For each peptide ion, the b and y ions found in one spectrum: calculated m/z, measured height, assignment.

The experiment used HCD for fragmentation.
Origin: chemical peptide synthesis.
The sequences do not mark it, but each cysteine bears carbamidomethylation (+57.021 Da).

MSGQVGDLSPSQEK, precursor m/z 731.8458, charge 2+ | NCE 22
(147.113,3.0) [y1+] (219.080,7.0) [b2+] (276.155,4.0) [y2+] (404.160,27.0) [b4+] (404.214,2.0) [y3+] (491.246,2.0) [y4+] (503.228,30.0) [b5+] (530.269,2.0) [y10++] (560.250,2.0) [b6+] (588.299,38.0) [y5+]
(594.299,4.0) [y11++] (622.810,14.0) [y12++] (666.326,11.0) [y13++] (675.331,33.0) [y6+] (875.393,13.0) [b9+] (903.442,13.0) [y8+] (960.463,100.0) [y9+] (972.445,2.0) [b10+] (1059.532,43.0) [y10+] (1187.536,3.0) [b12+]
(1244.612,8.0) [y12+] (1316.579,3.0) [b13+] (1331.644,4.0) [y13+]

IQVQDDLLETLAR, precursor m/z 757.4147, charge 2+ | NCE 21
(175.119,4.0) [y1+] (242.150,84.0) [b2+] (246.156,8.0) [y2+] (341.218,27.0) [b3+] (359.240,6.0) [y3+] (460.288,14.0) [y4+] (469.277,9.0) [b4+] (584.304,5.0) [b5+] (587.309,2.0) [y10++] (589.330,17.0) [y5+]
(636.843,25.0) [y11++] (699.331,5.0) [b6+] (700.873,18.0) [y12++] (702.414,15.0) [y6+] (812.415,5.0) [b7+] (815.499,6.0) [y7+] (925.499,6.0) [b8+] (930.525,10.0) [y8+] (1045.552,29.0) [y9+] (1054.542,5.0) [b9+]
(1155.589,3.0) [b10+] (1173.611,47.0) [y10+] (1268.673,1.0) [b11+] (1272.679,100.0) [y11+] (1339.710,2.0) [b12+] (1400.738,1.0) [y12+]

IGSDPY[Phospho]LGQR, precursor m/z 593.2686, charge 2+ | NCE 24
(171.113,12.0) [b2+] (175.119,3.0) [y1+] (258.145,9.0) [b3+] (303.178,2.0) [y2+] (360.199,7.0) [y3+] (373.172,58.0) [b4+] (407.186,76.0) [y6++] (464.700,15.0) [y7++] (473.283,5.0) [y4+] (508.216,12.0) [y8++]
(536.727,17.0) [y9++] (713.254,2.0) [b6+] (716.313,5.0) [y5+] (813.365,100.0) [y6+] (826.338,3.0) [b7+] (928.392,12.0) [y7+] (1015.424,9.0) [y8+] (1072.446,18.0) [y9+]

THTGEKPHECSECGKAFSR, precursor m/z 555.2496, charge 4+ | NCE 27
(239.114,33.0) [b2+] (340.162,4.0) [b3+] (409.219,4.0) [y3+] (413.205,5.0) [y7++] (480.257,10.0) [y4+] (522.226,7.0) [y13+++] (564.924,4.0) [y14+++] (580.247,2.0) [b15+++] (601.258,2.0) [y10++] (626.946,18.0) [y16+++]
(660.628,100.0) [y17+++] (665.373,2.0) [y6+] (665.779,4.0) [y11++] (697.294,3.0) [b12++] (706.314,1.0) [y18+++] (734.309,3.0) [y12++] (782.835,9.0) [y13++] (805.820,2.0) [b14++] (825.404,2.0) [y7+]

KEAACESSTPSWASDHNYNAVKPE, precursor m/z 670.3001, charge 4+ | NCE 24
(148.060,4.0) [y1+] (245.113,27.0) [y2+] (280.628,2.0) [b5++] (329.182,2.0) [b3+] (345.150,4.0) [b6++] (373.208,9.0) [y3+] (388.666,6.0) [b7++] (400.219,5.0) [b4+] (472.277,3.0) [y4+] (482.706,4.0) [b9++]
(510.904,3.0) [y13+++] (536.265,1.0) [y9++] (543.314,2.0) [y5+] (560.250,7.0) [b5+] (572.266,100.0) [y15+++] (593.778,1.0) [y10++] (605.948,9.0) [y16+++] (637.294,11.0) [y11++] (672.813,19.0) [y12++] (689.292,10.0) [b6+]
(765.852,15.0) [y13++] (776.324,8.0) [b7+] (809.368,19.0) [y14++] (850.699,2.0) [y23+++] (857.895,85.0) [y15++] (863.356,9.0) [b8+] (908.418,7.0) [y16++] (929.887,2.0) [b17++] (951.935,5.0) [y17++] (964.404,31.0) [b9+]
(995.451,3.0) [y18++]

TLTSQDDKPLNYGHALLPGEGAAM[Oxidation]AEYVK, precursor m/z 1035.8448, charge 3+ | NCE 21
(821.397,22.2) [b15++] (877.939,33.3) [b16++] (934.481,100.0) [b17++] (1238.572,44.4) [y12+]